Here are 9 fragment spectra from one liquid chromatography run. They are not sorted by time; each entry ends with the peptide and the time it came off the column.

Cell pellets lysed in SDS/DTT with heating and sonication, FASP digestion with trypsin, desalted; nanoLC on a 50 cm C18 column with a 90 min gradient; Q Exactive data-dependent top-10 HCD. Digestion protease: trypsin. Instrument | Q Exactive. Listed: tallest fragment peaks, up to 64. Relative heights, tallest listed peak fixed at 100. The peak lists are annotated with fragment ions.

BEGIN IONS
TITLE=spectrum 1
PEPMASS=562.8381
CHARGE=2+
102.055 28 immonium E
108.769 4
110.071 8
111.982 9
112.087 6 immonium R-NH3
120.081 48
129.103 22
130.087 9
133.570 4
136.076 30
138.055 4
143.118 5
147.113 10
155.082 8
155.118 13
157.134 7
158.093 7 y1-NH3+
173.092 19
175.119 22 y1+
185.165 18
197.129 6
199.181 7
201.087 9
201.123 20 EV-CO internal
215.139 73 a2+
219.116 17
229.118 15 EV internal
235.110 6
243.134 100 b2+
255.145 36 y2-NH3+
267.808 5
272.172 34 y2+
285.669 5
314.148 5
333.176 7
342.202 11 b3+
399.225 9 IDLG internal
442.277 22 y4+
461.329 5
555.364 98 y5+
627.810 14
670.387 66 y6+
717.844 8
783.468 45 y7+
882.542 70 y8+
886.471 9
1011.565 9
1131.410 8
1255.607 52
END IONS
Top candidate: IEVIDLGIPR, 0.99
Elution time: 55.4 minutes

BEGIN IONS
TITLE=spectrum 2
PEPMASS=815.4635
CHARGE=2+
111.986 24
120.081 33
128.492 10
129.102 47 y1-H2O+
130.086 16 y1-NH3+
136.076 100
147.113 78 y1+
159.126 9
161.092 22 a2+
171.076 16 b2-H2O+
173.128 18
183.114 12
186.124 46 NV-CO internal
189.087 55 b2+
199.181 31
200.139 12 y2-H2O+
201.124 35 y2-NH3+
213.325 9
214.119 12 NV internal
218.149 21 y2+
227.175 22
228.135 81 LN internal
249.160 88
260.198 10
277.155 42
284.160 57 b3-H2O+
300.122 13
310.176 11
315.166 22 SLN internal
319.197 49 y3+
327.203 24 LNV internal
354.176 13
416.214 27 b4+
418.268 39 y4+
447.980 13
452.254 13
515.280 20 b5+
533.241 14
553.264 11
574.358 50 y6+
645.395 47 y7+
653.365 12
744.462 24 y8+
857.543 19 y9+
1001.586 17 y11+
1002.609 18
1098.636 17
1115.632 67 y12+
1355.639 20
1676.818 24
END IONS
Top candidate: TSLNVNGSIVAGVVTAK, 0.99
Elution time: 48.7 minutes

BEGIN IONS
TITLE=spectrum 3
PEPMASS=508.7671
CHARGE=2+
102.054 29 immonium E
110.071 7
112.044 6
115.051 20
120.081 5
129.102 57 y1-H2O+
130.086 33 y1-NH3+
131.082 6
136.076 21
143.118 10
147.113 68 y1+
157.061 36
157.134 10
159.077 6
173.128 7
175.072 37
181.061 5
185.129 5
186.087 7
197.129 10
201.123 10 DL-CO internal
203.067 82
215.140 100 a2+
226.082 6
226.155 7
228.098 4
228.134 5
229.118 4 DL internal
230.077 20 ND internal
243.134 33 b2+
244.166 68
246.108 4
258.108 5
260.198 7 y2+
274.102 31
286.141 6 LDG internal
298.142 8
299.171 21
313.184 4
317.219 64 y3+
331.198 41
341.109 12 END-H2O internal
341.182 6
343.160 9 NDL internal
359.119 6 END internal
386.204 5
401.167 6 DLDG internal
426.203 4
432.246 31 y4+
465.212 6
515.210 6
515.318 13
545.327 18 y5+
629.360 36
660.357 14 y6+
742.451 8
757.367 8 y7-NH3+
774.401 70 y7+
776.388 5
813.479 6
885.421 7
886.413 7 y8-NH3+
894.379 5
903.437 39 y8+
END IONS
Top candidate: LENDLDGLK, 0.99
Elution time: 33.8 minutes

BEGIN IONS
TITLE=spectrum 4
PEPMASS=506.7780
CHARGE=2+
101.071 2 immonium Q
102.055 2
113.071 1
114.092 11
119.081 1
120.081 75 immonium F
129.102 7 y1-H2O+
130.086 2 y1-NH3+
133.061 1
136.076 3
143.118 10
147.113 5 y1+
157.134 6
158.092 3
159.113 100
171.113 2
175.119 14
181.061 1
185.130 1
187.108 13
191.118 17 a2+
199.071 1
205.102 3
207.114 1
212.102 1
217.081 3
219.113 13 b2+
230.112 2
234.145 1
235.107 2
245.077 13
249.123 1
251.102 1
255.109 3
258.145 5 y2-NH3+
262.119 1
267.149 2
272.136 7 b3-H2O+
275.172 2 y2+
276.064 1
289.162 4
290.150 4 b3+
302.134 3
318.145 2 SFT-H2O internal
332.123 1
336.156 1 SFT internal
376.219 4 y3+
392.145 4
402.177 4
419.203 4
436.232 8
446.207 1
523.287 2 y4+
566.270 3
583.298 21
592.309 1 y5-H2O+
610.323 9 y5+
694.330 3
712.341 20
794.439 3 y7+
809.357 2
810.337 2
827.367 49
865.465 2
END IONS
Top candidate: FAAISFTQK, 0.99
Likely also present: SVDEFFNR, 2+, precursor 507.24. Ions: y1+ 175.119, b2+ 187.108, y2+ 289.162, b3+ 302.134, y3+ 436.232, y4+ 583.298, y5+ 712.341, y6+ 827.367
Elution time: 40.6 minutes

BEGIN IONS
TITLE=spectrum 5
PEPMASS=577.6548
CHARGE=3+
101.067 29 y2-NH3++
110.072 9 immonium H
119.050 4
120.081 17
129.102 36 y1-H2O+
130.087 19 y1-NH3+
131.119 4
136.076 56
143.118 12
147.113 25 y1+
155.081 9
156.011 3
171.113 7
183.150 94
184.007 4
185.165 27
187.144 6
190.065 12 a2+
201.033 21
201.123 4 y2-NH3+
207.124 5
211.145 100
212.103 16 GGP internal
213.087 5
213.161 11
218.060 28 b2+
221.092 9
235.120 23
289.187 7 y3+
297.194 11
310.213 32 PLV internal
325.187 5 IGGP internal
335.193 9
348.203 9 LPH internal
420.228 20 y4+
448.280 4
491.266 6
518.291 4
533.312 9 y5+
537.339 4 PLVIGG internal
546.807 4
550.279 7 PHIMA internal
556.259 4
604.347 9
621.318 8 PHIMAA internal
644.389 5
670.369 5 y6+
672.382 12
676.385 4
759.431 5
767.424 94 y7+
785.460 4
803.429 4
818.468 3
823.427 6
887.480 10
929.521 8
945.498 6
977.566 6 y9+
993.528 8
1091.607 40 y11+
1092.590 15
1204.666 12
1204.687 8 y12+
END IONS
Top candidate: GC[+57.0215]PLVIGGPLPHIMAAK, 0.99
Elution time: 55.3 minutes

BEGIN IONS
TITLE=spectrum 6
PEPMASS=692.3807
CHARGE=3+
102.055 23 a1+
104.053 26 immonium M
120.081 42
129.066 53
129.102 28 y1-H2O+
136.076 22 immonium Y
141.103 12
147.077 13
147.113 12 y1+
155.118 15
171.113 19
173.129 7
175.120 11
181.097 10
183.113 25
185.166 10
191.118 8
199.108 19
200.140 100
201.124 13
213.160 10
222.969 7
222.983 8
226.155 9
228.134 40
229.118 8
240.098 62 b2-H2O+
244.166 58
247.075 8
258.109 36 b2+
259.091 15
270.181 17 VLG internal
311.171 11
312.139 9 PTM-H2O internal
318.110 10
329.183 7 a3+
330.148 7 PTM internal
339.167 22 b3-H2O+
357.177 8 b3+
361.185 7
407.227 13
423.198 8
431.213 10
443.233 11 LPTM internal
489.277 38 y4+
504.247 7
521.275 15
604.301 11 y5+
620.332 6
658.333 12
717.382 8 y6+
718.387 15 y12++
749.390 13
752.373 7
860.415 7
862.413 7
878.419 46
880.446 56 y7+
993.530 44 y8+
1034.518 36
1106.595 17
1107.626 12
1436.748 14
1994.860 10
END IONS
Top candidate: EQVLGLPTMLIYIDGERK, 0.99
Likely also present: NITTIDMALAGVEEVNYPK, 3+, precursor 693.36. Ions: b2+ 228.134, y2+ 244.166, y3+ 407.227, y4+ 521.275, b8+ 860.415, y7+ 878.419, y9+ 1034.518
Elution time: 65.2 minutes

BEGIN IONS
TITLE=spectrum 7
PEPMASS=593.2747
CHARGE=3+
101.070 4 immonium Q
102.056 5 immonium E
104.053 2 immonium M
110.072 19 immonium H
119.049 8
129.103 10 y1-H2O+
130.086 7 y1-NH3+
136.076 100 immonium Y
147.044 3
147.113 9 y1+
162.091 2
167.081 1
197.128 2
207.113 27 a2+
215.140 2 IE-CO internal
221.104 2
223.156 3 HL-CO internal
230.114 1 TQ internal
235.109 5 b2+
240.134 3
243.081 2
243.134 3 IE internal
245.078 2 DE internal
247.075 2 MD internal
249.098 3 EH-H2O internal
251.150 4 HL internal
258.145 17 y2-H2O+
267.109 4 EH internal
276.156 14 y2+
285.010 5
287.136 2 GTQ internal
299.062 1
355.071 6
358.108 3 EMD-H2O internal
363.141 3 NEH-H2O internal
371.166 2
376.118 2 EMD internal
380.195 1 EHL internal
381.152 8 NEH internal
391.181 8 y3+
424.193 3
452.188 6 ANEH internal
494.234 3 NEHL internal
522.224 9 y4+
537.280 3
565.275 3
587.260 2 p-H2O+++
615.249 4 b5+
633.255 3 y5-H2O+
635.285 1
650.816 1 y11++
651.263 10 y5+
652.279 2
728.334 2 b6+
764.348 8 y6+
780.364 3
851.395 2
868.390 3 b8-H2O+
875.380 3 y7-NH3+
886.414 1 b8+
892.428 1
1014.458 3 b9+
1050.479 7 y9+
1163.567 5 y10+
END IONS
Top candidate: YANEHLGTQIEMDEK, 0.99
Elution time: 34.0 minutes

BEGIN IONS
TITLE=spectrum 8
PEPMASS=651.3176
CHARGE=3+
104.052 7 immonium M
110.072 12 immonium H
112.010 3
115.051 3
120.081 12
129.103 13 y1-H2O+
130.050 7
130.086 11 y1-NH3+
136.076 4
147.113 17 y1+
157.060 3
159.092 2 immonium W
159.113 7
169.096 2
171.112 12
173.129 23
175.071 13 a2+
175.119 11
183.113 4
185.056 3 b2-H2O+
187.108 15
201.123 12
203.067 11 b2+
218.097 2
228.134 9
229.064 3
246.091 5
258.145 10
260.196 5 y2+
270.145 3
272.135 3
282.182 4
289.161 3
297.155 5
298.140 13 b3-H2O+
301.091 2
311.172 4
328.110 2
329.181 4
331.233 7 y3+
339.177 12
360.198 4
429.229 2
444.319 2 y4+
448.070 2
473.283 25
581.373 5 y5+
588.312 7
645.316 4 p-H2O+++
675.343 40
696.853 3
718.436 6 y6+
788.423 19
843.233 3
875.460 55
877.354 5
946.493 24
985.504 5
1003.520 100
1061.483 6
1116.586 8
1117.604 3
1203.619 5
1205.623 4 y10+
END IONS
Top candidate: DSLNMADTEAWHHIAIK, 0.99
Likely also present: VSIGASLSDIANR, 2+, precursor 651.85. Ions: y1+ 175.119, b2+ 187.108, y2+ 289.161, y3+ 360.198, y4+ 473.283, y5+ 588.312, y6+ 675.343, y7+ 788.423, y8+ 875.460, y9+ 946.493, y10+ 1003.520
Elution time: 46.1 minutes

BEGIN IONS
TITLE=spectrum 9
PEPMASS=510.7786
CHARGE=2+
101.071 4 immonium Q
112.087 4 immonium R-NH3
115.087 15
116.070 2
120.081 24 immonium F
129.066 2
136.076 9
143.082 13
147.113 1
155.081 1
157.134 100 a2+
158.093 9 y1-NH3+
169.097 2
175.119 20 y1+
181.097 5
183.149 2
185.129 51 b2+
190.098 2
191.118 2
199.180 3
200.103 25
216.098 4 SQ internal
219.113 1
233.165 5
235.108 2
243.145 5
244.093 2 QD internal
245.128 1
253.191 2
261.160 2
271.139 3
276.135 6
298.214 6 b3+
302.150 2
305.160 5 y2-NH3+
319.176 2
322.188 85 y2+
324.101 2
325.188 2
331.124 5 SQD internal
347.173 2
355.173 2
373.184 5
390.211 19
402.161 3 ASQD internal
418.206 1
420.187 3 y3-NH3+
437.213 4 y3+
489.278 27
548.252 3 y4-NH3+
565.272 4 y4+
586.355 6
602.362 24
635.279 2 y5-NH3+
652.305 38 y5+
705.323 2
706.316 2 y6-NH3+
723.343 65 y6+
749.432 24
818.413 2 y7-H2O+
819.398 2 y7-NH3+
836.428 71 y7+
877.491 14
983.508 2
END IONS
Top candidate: AILASQDFR, 0.99
Likely also present: AAGAFIVGTGR, 2+, precursor 510.29. Ions: b2+ 143.082, b3+ 200.103, b4+ 271.139, y4+ 390.211, b5+ 418.206, y5+ 489.278, y6+ 602.362, y7+ 749.432, y9+ 877.491
Elution time: 36.3 minutes